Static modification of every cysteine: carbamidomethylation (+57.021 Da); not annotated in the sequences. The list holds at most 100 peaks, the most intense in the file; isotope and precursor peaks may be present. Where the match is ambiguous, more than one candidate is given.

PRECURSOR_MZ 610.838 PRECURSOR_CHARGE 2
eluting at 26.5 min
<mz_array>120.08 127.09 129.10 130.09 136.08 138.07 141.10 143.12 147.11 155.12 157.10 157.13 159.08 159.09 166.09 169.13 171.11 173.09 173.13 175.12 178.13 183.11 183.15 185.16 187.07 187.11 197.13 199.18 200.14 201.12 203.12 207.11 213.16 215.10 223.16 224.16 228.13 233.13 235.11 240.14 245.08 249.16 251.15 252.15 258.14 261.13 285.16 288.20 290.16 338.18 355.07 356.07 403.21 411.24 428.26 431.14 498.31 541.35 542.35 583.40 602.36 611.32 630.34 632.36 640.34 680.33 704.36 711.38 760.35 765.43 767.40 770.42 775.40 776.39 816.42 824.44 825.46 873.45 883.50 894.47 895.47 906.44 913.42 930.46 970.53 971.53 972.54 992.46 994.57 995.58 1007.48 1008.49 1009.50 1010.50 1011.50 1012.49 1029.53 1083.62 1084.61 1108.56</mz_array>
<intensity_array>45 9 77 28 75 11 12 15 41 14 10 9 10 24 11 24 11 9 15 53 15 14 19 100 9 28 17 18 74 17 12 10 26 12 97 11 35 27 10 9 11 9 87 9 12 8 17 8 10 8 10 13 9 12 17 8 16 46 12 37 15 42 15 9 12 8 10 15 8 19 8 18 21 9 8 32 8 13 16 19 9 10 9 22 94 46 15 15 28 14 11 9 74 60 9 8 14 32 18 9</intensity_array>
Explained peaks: 175.12 (y(1) +R), 428.26 (y(4) +PVG), 541.35 (y(5) +L), 770.42 (y(7) +ND), 883.50 (y(8) +I), 970.53 (y(9) +S), 1083.62 (y(10) +L), 251.15 (b(2) +HL), 338.18 (b(3) +S), 680.33 (b(6) +IND), 411.24 (y(4)-NH3), 873.45 (b(8)-NH3), 1029.53 (b(10)-NH3), 223.16 (a(2)), 224.16 (a(2) iso1), 252.15 (b(2) iso1), 542.35 (y(5) iso1), 971.53 (y(9) iso1), 972.54 (y(9) iso2), 1084.61 (y(10) iso1)
Ranking:
- HLSINDLPVGR: 99%
PTMs: none | Theoretical neutral mass: 1219.6673 Da | Explained intensity: 28% | Cleavages seen: 7 of 10 | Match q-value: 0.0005 | Taxon: Gallus gallus | Order taken from the database: N5-D6, P8-G10
Probably mixed in: NIGIIAHIDAGK (2+, m/z 611.35): 147.11 (y(1)), 228.13 (b(2)), 285.16 (b(3)), 640.34 (y(6)), 711.38 (y(7)), 994.57 (y(10))

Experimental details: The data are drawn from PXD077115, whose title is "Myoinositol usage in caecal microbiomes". The sample was obtained from Gallus gallus. Protein digestion was performed with trypsin. Measured on Q Exactive HF (HCD).